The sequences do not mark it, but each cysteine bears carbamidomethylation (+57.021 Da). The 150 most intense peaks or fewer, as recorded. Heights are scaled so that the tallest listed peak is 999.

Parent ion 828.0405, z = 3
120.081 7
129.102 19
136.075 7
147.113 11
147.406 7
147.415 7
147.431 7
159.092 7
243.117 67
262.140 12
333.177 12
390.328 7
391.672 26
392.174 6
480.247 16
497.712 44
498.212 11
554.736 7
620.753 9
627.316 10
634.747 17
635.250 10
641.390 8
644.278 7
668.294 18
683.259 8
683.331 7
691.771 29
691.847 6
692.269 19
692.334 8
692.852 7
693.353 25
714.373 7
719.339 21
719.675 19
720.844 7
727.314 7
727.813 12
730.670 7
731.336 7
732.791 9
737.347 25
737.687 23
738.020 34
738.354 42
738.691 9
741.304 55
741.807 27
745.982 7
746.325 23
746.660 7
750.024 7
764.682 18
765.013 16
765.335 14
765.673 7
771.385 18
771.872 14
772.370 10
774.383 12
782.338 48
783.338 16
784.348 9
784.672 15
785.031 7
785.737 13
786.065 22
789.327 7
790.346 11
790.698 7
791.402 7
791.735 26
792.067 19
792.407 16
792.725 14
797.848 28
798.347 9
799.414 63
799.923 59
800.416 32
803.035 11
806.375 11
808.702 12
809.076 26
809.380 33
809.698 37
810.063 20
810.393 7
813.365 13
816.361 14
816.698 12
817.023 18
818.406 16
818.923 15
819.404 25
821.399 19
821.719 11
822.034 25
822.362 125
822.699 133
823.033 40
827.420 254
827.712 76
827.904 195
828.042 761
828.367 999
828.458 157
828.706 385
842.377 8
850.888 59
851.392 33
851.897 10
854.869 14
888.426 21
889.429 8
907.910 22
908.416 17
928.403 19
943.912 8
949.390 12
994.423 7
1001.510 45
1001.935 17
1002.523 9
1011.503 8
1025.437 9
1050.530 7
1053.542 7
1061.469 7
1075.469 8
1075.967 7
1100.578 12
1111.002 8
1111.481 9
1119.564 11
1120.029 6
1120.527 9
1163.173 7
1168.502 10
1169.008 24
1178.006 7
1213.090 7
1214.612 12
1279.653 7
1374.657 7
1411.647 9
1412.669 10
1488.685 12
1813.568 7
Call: MERNHNPDNCNVLNFFFADK
P(correct): 99%
Runners-up: none
Modified residues: only the fixed ones; Formula: C107H156N32O33S2; Intensity explained: 37%; Bonds covered: 14 of 19; Measured neutral mass: 2481.100 Da; Order taken from the database: M1-H5, P7-D8
Marked peaks: p+++ = 828.04 | p-NH3+++ isotope = 822.70 | p-NH3+++ = 822.36 | y(14)++ = 850.89 | b(12)++ = 741.30 | b(6) = 782.34 | y(8) = 1001.51 | b(8)++ = 497.71 | p-NH3+++ 2nd isotope = 823.03 | y(14)++ isotope = 851.39 | b(11)++ = 691.77 | b(13)++ = 797.85 | b(12)++ isotope = 741.81 | b(6)++ = 391.67 | p-H2O+++ = 822.03 | b(19)++ isotope = 1169.01 | y(15)++ = 907.91 | y(7) = 888.43 | y(1)-H2O = 129.10 | b(11)++ isotope = 692.27 | b(15)++ = 928.40 | b(5) = 668.29 | y(15)++ isotope = 908.42 | b(16)++ = 1001.94 | b(10)++ = 634.75 | b(6) isotope = 783.34 | y(4) = 480.25 | b(14)++ = 854.87 | y(10) = 1214.61 | y(3) = 333.18 | y(9) = 1100.58 | y(2) = 262.14 | y(12) = 1488.69 | y(6) = 774.38 | y(1) = 147.11 | b(8)++ isotope = 498.21 | y(14)++ 2nd isotope = 851.90 | b(19)++ = 1168.50 | b(10)++ isotope = 635.25 | y(5) = 627.32 | b(13)++ isotope = 798.35 | b(6) 2nd isotope = 784.35 | b(12)-NH3++ = 732.79 | b(11)-NH3++ = 683.26 | y(7) isotope = 889.43 | y(14)-NH3++ = 842.38 | b(17)++ = 1075.47 | b(17)++ isotope = 1075.97 | b(13)-NH3++ = 789.33 | Imm-F = 120.08 | b(9)++ = 554.74 | y(11) = 1374.66 | b(6)++ isotope = 392.17

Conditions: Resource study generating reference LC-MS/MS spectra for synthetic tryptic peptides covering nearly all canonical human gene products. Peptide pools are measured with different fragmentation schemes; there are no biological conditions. Sample conditions: run type: standard. Precursor fragmentation: HCD. Material: synthetic peptides.